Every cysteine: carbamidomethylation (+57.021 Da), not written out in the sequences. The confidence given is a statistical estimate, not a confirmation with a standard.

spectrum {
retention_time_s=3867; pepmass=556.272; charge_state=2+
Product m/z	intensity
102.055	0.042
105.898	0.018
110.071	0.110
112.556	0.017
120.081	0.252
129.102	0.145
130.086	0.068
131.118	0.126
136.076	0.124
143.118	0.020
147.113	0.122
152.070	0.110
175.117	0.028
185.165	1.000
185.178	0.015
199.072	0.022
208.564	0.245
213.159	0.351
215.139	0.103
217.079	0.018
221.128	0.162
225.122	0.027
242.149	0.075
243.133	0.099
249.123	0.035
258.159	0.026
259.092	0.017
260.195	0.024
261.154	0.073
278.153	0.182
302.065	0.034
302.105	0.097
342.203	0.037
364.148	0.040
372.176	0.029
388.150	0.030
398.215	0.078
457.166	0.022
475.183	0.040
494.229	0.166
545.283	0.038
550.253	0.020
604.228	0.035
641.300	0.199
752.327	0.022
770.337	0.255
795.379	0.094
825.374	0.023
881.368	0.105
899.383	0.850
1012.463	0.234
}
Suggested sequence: VLEEFSEMK [99%]
PTMs: none
Share of listed intensity explained: 71%
Bond coverage: 7 of 8
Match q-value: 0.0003
Neutral mass: 1110.529 Da
Residues the ladder does not order: S6-E7
Annotation: 147.113 [y1]; 278.153 [y2]; 494.229 [y4]; 641.300 [y5]; 770.337 [y6]; 899.383 [y7]; 1012.463 [y8]; 213.159 [b2]; 342.203 [b3]; 129.102 [y1-H2O]; 130.086 [y1-NH3]; 752.327 [y6-H2O]; 881.368 [y7-H2O]; 185.165 [a2]; 215.139 [int. LE-CO]; 225.122 [int. LE-H2O]; 243.133 [int. LE]; 259.092 [int. EE]; 364.148 [int. EFS]; 372.176 [int. LEE]; 102.055 [Imm-E]; 120.081 [Imm-F]

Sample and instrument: Taxon: Arabidopsis thaliana. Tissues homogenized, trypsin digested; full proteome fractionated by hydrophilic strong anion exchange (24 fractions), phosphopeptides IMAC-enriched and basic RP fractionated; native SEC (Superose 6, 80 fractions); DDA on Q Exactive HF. Sample conditions: strain: Columbia-0; genotype: wild type. The digesting enzyme was trypsin. Tandem mass spectra were obtained on Q Exactive HF by means of HCD fragmentation.